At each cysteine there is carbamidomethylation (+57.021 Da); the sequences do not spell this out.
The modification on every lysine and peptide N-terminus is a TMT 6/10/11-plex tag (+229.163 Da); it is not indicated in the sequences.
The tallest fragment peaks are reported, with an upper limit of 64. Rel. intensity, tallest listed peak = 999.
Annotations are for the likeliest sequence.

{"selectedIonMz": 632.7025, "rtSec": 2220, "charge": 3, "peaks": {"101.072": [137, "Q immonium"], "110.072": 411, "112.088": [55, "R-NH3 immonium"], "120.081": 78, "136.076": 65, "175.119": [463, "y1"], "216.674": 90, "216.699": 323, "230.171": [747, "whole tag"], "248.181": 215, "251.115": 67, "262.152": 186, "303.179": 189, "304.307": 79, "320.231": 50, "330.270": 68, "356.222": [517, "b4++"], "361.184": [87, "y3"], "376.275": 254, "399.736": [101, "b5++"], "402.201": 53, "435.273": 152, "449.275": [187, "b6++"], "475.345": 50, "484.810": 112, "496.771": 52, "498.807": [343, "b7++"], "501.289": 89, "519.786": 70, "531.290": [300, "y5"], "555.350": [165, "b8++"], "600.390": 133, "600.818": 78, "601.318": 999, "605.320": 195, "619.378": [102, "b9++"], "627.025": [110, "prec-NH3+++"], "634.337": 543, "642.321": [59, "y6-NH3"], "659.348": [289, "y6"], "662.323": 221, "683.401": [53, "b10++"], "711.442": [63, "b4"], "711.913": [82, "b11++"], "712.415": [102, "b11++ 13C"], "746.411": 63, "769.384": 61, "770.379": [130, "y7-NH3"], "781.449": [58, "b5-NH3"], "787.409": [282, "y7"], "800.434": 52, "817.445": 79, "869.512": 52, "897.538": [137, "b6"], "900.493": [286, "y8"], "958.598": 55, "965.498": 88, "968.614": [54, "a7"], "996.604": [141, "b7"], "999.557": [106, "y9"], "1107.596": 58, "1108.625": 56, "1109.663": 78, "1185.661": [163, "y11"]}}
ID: RPLDSVVLQQGLADR, confident, 99%
Elemental formula: C79[13C]4H143N24[15N]O25 | Calculated monoisotopic mass: 1895.0791 Da | Mass error: +3.4 ppm | Intensity explained: 49% | Source protein: Mitochondrial chaperone BCS1 (Bcs1l, A6JVV4) | Position in protein: 186-200 | Organism: Rattus norvegicus

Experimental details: Source organism: Rattus norvegicus. Sample details: material: adenohypophysis; multiplexed conditions: negative control and GnRH (gonadorelin) treated. The protein sample was treated with trypsin for digestion. Spectra were recorded on Q Exactive HF using HCD fragmentation.